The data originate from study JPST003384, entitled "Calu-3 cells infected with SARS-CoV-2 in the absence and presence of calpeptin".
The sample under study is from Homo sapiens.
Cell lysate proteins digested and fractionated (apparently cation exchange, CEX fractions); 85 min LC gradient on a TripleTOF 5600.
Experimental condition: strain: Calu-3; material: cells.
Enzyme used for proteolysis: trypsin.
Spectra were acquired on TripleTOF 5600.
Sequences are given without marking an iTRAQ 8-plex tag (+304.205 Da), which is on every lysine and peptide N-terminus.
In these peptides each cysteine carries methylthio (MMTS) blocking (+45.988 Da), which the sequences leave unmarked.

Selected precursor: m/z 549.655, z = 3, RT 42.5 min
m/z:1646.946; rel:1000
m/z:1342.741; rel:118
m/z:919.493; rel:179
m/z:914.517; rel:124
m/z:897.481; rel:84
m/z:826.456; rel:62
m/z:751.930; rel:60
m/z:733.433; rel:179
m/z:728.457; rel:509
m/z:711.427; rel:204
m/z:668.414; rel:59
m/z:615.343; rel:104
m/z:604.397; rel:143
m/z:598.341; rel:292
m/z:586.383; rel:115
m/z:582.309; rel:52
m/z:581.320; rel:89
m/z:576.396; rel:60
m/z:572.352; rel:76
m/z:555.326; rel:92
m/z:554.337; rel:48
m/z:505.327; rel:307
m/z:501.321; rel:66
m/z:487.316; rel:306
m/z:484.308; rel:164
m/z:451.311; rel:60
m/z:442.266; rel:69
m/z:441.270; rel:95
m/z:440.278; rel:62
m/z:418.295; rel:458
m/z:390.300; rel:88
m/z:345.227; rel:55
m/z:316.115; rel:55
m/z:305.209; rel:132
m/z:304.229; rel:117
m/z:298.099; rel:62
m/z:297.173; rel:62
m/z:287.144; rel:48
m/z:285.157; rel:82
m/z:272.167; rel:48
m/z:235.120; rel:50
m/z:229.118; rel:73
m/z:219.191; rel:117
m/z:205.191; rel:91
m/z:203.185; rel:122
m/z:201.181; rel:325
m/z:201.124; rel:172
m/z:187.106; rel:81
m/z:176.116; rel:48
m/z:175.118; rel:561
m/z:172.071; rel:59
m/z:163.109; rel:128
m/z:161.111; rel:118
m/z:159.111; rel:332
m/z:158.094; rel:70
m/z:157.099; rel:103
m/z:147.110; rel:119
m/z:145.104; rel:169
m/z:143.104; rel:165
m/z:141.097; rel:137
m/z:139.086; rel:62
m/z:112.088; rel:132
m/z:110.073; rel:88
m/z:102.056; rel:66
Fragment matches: y(1) = 175.118, y(4) = 501.321, y(6) = 728.457, y(8) = 914.517, y(11)^2+ = 615.343, b(1) = 418.295, b(2) = 505.327, b(3) = 604.397, b(4) = 733.433, b(6) = 919.493, y(1)-NH3 = 158.094, y(4)-NH3 = 484.308, y(5)-NH3 = 598.341, y(6)-NH3 = 711.427, y(7)-NH3 = 826.456, y(8)-NH3 = 897.481, b(2)-H2O = 487.316, b(3)-H2O = 586.383, a(1) = 390.300, a(3) = 576.396, precursor = 1646.946, SV-CO internal = 159.111, NG internal = 172.071, SV internal = 187.106, VE-CO internal = 201.124, VE internal = 229.118, ING internal = 285.157, EAD internal = 316.115, imm. E = 102.056, imm. R-NH3 = 112.088
Candidate: LSVEADINGLRR 99%
Molecular formula: C63[13C]7H123N22[15N]O22
Monoisotopic mass: 1645.9418 Da
Matched intensity: 65%
Backbone bonds with an ion: 7 of 11
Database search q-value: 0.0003
Source protein: Keratin, type I cytoskeletal 17 (KRT17, Q04695)
Residues: 181-192